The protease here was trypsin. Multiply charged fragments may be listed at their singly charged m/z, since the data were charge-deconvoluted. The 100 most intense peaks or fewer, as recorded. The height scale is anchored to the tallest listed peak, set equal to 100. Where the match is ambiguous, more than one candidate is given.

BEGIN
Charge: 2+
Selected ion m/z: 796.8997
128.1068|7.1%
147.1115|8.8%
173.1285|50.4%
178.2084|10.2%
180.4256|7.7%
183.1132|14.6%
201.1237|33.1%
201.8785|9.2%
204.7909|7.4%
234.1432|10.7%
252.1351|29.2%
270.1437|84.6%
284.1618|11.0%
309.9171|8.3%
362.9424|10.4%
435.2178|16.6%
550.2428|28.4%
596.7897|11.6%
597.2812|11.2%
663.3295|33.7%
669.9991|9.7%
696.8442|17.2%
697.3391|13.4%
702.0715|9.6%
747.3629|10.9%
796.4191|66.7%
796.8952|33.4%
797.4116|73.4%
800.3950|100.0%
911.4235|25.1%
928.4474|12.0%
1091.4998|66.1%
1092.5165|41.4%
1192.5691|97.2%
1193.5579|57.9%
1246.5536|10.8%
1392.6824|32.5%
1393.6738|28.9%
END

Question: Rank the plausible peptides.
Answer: VTSITYQHLDSNSK
Estimated confidence: high

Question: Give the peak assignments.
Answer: y1 (147.1115) | a2 (173.1285) | b2-H2O (183.1132) | b2 (201.1237) | y2 (234.1432) | b3-H2O (270.1437) | y4 (435.2178) | y5 (550.2428) | y10^2+ (596.7897) | y6 (663.3295) | y12^2+ (696.8442) | y13^2+ (747.3629) | precursor^2+ (796.8952) | y7 (800.3950) | y8-NH3 (911.4235) | y8 (928.4474) | y9 (1091.4998) | y10 (1192.5691) | y12 (1392.6824) | y12 13C (1393.6738)

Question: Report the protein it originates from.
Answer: 28S ribosomal protein S22, mitochondrial (LOC113491756, A0A7E5V8U9, Trichoplusia ni), residues 227 to 240.

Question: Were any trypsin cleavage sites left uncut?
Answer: None were missed.